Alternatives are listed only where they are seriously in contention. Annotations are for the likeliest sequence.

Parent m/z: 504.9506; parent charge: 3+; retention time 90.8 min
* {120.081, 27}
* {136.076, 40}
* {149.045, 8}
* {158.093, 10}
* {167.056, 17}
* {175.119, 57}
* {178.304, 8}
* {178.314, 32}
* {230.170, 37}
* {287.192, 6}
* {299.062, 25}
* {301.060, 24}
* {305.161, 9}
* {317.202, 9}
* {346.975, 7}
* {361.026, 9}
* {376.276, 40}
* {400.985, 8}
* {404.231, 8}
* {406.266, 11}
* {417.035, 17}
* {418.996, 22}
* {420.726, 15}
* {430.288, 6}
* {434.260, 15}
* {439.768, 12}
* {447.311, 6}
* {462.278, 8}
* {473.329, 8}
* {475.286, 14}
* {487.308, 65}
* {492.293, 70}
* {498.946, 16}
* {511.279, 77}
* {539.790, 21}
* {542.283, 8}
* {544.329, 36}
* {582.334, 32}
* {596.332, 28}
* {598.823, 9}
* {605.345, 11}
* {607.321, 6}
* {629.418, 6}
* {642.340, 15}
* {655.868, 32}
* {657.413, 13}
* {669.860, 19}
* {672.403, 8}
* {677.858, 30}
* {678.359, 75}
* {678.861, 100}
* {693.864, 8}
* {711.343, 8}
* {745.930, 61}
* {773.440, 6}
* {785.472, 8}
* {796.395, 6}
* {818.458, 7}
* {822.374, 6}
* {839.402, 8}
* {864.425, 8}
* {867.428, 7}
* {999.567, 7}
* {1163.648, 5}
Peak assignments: 175.119 y1; 492.293 y4; 542.283 y10^2; 598.823 y11^2; 317.202 b1; 430.288 b2; 487.308 b3; 544.329 b4; 657.413 b5; 785.472 b6; 158.093 y1-NH3; 305.161 y2-NH3; 711.343 y6-NH3; 839.402 y7-NH3; 629.418 a5; 498.946 parent-H2O^3; 120.081 immonium F; 230.170 tag ion
Leading candidate: (tmt)-SIGGIQVDGLFR + a sodium ion in place of a proton (+21.982 Da) (site open)
Assignment confidence: 90%
Competing matches: none

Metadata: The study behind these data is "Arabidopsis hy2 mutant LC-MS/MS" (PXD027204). The analysed material came from Arabidopsis thaliana. Conditions of this sample: strain: Col-4; material: seedlings; genotype: wild type; medium: half-strength Murashige and Skoog, 1% sucrose, agar; fraction: 5. Digestion: trypsin. These are HCD spectra acquired on Orbitrap Fusion Lumos.